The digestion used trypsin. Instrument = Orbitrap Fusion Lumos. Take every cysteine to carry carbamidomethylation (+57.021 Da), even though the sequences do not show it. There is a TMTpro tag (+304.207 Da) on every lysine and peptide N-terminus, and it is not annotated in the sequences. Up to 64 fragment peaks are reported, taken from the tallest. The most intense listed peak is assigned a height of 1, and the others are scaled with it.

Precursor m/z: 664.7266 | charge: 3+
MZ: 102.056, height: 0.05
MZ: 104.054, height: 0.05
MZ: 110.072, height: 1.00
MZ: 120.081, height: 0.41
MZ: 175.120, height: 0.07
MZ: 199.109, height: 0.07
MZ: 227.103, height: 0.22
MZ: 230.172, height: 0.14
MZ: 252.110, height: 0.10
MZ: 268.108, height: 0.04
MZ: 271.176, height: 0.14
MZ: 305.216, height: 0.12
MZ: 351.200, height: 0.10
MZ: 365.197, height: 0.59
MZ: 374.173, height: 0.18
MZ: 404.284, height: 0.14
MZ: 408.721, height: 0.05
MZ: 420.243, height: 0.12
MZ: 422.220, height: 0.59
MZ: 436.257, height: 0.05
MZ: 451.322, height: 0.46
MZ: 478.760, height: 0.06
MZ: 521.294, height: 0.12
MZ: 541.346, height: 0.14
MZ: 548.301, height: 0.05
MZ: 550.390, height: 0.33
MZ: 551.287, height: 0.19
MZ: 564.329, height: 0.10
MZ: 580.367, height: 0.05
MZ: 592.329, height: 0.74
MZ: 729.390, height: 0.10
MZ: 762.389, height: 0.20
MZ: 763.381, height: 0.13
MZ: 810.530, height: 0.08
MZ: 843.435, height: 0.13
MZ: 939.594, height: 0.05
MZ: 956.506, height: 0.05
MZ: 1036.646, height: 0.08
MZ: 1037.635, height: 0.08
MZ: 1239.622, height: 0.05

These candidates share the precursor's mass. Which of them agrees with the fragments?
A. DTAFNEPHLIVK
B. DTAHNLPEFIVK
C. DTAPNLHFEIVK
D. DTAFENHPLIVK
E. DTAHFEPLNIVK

Final answer: B, DTAHNLPEFIVK.

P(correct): 0.90
Assigned peaks:
  451.32 y1
  550.39 y2
  939.59 y5
  1036.65 y6
  420.24 b1
  521.29 b2
  592.33 b3
  729.39 b4
  365.20 b4 2+
  843.44 b5
  422.22 b5 2+
  956.51 b6
  478.76 b6 2+
  564.33 a3
  199.11 internal PE-CO
  227.10 internal PE
  252.11 internal HN
  374.17 internal PEF
  102.06 immonium E
  110.07 immonium H
  120.08 immonium F
  305.22 tag ion